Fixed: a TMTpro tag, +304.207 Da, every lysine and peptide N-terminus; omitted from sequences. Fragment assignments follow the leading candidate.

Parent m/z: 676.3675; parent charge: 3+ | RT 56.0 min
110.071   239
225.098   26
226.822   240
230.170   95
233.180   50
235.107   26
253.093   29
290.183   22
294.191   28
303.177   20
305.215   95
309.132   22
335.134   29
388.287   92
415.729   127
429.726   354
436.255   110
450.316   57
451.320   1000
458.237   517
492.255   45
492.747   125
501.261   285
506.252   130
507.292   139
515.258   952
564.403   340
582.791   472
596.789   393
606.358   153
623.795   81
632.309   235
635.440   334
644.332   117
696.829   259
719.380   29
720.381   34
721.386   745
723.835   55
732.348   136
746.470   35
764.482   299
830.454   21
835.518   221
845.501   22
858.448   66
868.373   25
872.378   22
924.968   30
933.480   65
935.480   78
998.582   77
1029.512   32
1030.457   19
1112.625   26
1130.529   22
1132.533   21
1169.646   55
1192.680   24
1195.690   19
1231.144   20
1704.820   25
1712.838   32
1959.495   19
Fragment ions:
Imm-H 110.071
int. DH-CO 225.098
int. YA 235.107
int. DH 253.093
cleaved tag 305.215
int. HGN 309.132
int. GNY 335.134
b5^2 429.726
b1 436.255
y1 451.320
b6^2 458.237
b7-H2O^2 506.252
b2 507.292
b7^2 515.258
y2 564.403
b8^2 596.789
b3 606.358
b9-NH3^2 623.795
b9^2 632.309
y3 635.440
b10^2 696.829
b4 721.386
b11-NH3^2 723.835
b11^2 732.348
y4-H2O 746.470
y4 764.482
a5 830.454
y5 835.518
b5 858.448
y6 998.582
b7 1029.512
y7 1112.625
y8 1169.646
Assignment: MAVDHGNYAEAIK (almost certain, 99%)
Modified residues: only the fixed ones; Molecular formula: C77[13C]14H145N19[15N]4O26S; Monoisotopic mass: 2026.0803 Da; Mass error: +0.2 ppm; Explained intensity: 76%; Backbone bonds with an ion: 12 of 12; From protein: Tetratricopeptide repeat-like domain-containing protein (ybgF, Q6MKC7); Protein positions: 100-112; Protein's organism: Bdellovibrio bacteriovorus; Stretches of unproven order: none

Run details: This one is from Bdellovibrio bacteriovorus HD100. Conditions of this sample: strain: HD100 and K-12 MG1655; material: cell pellet; genotype: wild type; medium: Ca/HEPES buffer. The enzyme used for digestion was trypsin. Data were collected on Orbitrap Fusion Lumos.